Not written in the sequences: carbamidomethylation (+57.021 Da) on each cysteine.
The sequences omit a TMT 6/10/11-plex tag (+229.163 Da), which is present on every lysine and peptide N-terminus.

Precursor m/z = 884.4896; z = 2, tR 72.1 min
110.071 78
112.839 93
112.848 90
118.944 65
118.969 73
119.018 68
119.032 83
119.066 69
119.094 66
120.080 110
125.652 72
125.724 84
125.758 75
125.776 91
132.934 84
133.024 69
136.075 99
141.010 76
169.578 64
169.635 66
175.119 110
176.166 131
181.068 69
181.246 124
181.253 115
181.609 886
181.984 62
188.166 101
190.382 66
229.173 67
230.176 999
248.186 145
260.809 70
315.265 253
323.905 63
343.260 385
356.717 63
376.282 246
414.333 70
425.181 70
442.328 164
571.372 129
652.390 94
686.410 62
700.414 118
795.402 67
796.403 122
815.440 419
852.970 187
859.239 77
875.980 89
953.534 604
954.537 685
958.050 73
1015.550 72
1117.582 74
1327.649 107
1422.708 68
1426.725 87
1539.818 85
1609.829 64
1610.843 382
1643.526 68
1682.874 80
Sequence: LVEEDPGFFEK (99%)
Chemical formula: C77[13C]8H128N14[15N]2O24
Share of listed intensity explained: 35%
Source protein: Carbonic anhydrase 2 (can, P61517)
Position in protein: 18-28
Organism: Escherichia coli
Observed mass: 1766.965 Da
Specificity: one end was not made by the enzyme
Order not fixed by the main ion series: P6-F8, F9-E10
Annotated peaks:
120.080,Imm-F
315.265,a_1
343.260,b_1
376.282,y_1
414.333,a_2
442.328,b_2
571.372,b_3
652.390,y_3
700.414,b_4
815.440,b_5
875.980,parent-NH3++
953.534,y_6
954.537,y_6 isotope

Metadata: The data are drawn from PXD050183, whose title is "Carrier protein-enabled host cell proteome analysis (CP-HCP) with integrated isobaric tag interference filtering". Sample: Escherichia coli. Sample details: strain: DH5-alpha; material: cell lysate digest; medium: LB broth. The protease here was trypsin. The mass spectrometer used was Orbitrap Fusion, with HCD as the fragmentation method.